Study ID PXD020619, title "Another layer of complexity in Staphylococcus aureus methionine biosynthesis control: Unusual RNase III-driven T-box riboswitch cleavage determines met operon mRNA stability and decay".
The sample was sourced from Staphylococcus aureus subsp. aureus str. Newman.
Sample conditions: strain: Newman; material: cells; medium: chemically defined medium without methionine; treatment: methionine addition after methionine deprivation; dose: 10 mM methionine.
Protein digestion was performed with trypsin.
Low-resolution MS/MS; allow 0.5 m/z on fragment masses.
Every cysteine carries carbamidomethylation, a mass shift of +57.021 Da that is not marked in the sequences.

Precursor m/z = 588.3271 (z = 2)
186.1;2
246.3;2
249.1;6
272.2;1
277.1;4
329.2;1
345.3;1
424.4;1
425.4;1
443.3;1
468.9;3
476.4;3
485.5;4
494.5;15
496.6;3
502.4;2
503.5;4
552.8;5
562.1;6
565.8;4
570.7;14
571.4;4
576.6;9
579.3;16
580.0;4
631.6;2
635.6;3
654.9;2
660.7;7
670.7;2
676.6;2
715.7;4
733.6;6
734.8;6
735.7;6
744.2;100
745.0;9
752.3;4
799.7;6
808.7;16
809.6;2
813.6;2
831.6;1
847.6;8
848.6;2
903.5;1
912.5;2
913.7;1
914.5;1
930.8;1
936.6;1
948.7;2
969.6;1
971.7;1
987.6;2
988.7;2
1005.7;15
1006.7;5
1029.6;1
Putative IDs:
  AVGTNGSIMVVK [0.99]
Chemical formula: C50H90N14O16S; Theoretical neutral mass: 1174.6380 Da; Mass error: +1.4 ppm; Backbone bonds with an ion: 5 of 11; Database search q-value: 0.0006; From protein: 33 kDa chaperonin (hslO, A6QEG4); Residues whose order the peaks leave open: A1-V2, G3-T4, S7-I8, M9-K12
Annotated peaks:
476.4	y4
494.5	y10-H2O++
503.5	y10++
579.3	p-H2O++
676.6	y6
715.7	y7-H2O
733.6	y7
847.6	y8
848.6	y8 M+1
912.5	b10-H2O
987.6	y10-H2O
988.7	y10-NH3
1005.7	y10
1006.7	y10 M+1